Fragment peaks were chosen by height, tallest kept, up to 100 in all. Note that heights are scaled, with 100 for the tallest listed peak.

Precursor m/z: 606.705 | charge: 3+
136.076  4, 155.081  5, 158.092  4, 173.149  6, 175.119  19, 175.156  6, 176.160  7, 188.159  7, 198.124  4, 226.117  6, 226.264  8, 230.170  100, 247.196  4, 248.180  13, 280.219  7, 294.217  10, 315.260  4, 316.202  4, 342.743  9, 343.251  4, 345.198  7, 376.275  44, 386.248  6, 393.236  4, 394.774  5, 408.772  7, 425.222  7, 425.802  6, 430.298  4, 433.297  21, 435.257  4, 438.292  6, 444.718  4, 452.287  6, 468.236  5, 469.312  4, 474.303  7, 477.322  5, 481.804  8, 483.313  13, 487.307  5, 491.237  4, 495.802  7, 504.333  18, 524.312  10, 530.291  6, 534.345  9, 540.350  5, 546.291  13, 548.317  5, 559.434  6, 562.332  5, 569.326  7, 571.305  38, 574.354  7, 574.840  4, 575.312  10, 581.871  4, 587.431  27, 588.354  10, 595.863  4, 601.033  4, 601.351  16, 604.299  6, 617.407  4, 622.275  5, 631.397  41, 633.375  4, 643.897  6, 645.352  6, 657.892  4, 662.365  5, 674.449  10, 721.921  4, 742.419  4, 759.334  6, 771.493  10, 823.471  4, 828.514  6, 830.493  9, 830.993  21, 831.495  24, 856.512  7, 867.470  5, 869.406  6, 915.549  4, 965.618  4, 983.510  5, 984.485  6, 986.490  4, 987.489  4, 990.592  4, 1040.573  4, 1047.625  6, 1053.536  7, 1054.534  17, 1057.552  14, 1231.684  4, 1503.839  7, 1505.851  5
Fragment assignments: y1 376.275, y2 504.333, y5 771.493, y5 2+ 386.248, y6 828.514, y7 915.549, y10 1231.684, b1 587.431, b1 2+ 294.217, b3 2+ 408.772, b4 2+ 452.287, b5 990.592, b5 2+ 495.802, b6 1047.625, b6 2+ 524.312, b8 2+ 601.351, b9 2+ 657.892, b10 2+ 721.921, y2-NH3 487.307, a1 559.434, precursor-NH3 3+ 601.033, intact tag 230.170
Plausible peptides:
1. [TMT6plex]-K[TMT6plex]TQSSGPGLQK[TMT6plex]: secure, 99%
PTMs: a TMT 6/10/11-plex tag on the N-terminus, a TMT 6/10/11-plex tag on K1 and a TMT 6/10/11-plex tag on K11
Formula: C71[13C]12H143N18[15N]3O23
Calculated mass: 1817.0979 Da
Bond coverage: 8 of 10
From protein: Centromere protein T (CENPT, Q96BT3)
Measured neutral mass: 1817.093 Da

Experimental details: Species of origin: Homo sapiens. Recorded for this sample: strain: SaOS-2; material: osteosarcoma cells; tmt mix: MST4 overexpression and empty vector control, three replicates each. Digestion protease: trypsin. How were the spectra acquired? On Orbitrap Fusion, using HCD.